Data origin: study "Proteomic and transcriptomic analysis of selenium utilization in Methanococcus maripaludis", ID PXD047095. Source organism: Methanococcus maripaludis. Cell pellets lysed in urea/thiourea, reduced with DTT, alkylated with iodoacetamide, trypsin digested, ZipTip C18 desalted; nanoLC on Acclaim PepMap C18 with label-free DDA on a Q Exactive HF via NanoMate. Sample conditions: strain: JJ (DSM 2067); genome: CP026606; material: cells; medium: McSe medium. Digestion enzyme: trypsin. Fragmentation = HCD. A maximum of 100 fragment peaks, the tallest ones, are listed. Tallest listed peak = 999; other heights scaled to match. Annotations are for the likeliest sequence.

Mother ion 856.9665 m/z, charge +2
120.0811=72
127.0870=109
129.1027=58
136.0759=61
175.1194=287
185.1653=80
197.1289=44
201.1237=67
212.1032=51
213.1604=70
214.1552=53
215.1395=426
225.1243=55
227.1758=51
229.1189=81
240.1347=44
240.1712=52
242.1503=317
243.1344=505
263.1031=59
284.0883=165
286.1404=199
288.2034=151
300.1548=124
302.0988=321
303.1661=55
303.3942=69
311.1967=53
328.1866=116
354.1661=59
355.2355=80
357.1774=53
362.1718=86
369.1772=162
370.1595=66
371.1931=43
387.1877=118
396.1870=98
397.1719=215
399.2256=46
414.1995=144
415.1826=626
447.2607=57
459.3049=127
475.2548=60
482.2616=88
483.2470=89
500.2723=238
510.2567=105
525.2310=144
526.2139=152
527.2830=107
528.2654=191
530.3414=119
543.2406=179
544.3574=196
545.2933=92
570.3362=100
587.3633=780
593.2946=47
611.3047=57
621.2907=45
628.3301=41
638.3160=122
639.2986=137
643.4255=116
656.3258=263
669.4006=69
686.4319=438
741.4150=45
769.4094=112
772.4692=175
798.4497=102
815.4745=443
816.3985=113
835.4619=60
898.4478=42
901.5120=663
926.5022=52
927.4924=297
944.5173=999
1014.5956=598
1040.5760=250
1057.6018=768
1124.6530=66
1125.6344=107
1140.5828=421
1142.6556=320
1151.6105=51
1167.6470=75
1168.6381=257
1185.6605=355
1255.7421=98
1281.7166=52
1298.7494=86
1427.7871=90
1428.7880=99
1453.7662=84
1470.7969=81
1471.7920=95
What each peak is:
175.1194 y_1
288.2034 y_2
459.3049 y_3
530.3414 y_4
587.3633 y_5
686.4319 y_6
815.4745 y_7
944.5173 y_8
1057.6018 y_9
1185.6605 y_10
1298.7494 y_11
1470.7969 y_13
243.1344 b_2
300.1548 b_3
415.1826 b_4
528.2654 b_5
656.3258 b_6
769.4094 b_7
898.4478 b_8
570.3362 y_5-17
669.4006 y_6-17
798.4497 y_7-17
926.5022 y_8-18
927.4924 y_8-17
1040.5760 y_9-17
1167.6470 y_10-18
1168.6381 y_10-17
1281.7166 y_11-17
1453.7662 y_13-17
225.1243 b_2-18
397.1719 b_4-18
510.2567 b_5-18
638.3160 b_6-18
639.2986 b_6-17
215.1395 a_2
387.1877 a_4
500.2723 a_5
628.3301 a_6
741.4150 a_7
201.1237 int. DL-28
214.1552 int. LQ-28
229.1189 int. DL
242.1503 int. LQ
284.0883 int. EGD-18
286.1404 int. GDL
302.0988 int. EGD
355.2355 int. LQI
357.1774 int. DLQ
371.1931 int. QIE
414.1995 int. GDLQ
1471.7920 y_13 iso1
Top hit: LEGDLQIEEVGAK[+43.0058]LR
Assignment confidence: strong, 90%
PTMs: carbamylation on K13
Molecular formula: C73H125N21O26
Share of listed intensity explained: 65%
Protein's organism: Methanococcus maripaludis
Neutral mass: 1711.918 Da